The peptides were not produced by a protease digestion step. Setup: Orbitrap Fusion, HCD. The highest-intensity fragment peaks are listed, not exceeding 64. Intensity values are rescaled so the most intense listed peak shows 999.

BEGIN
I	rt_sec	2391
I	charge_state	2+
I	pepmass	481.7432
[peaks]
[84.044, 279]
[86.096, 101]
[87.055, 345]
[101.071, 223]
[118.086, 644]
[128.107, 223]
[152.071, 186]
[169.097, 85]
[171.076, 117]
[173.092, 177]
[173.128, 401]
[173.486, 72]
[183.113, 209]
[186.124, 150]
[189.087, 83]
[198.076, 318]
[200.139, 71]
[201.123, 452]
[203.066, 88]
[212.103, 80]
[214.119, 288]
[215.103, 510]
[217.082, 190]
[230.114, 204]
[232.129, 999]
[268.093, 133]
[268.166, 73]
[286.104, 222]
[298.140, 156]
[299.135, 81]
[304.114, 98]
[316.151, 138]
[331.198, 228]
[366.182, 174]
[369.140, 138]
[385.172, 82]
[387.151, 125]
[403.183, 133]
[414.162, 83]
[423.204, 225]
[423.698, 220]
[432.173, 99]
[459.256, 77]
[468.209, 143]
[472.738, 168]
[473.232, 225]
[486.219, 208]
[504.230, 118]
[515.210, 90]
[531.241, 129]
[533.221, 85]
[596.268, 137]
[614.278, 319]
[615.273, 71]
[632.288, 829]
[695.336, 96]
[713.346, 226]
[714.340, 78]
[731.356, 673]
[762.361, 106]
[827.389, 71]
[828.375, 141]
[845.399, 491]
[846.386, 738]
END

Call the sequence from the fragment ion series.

From precursor m/z 481.7432 and charge 2+, the neutral mass comes to 961.472 Da.

The y series is read from the C-terminus and starts from water plus a proton (19.018):
y1 118.086: +99.068 = V
y2 232.129: +114.043 = N
y3 331.198: +99.069 = V
y4 459.256: +128.058 = Q
y ion 762.361: +303.105 = a stretch of undetermined residues
The last y ion falls 200.12 short of MH+, which corresponds to perhaps L/I + S, or T + V (order unknown)

b-ion series, N-terminus onward, starting at 1.007 (a proton):
b2 201.123: +200.116 = perhaps L/I + S, or T + V (order unknown)
b3 316.151: +115.028 = D
b4 403.183: +87.032 = S
b5 504.230: +101.047 = T
b6 632.288: +128.058 = Q
b7 731.356: +99.068 = V
b8 845.399: +114.043 = N
From the final b ion to the full peptide (MH+, water subtracted): 99.07 = V

Reading, N- to C-terminus: <gap 200.116>DSTQVNV (unresolved stretches are given as masses).

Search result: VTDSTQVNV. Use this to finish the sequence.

200.116 = VT (calculated 200.116)
The whole peptide comes to 961.472 Da, against 961.472 measured.

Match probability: 99%
What each peak is:
232.129	y2
632.288	b6
846.386	y8-NH3
731.356	b7
118.086	y1
215.103	y2-NH3
845.399	b8
201.123	b2
173.128	a2
87.055	imm N
614.278	b6-H2O
214.119	y2-H2O
84.044	imm Q-NH3
331.198	y3
713.346	b7-H2O
473.232	p-NH3^2+
101.071	imm Q
286.104	internal TDS-H2O
183.113	b2-H2O
486.219	b5-H2O
230.114	internal TQ
217.082	internal TD
472.738	p-H2O^2+
298.140	b3-H2O
828.375	b8-NH3
316.151	b3
403.183	b4
504.230	b5
171.076	internal ST-H2O
762.361	y7
432.173	internal DSTQ
304.114	internal TDS
203.066	internal DS
189.087	internal ST
385.172	b4-H2O
212.103	internal TQ-H2O
459.256	y4
827.389	b8-H2O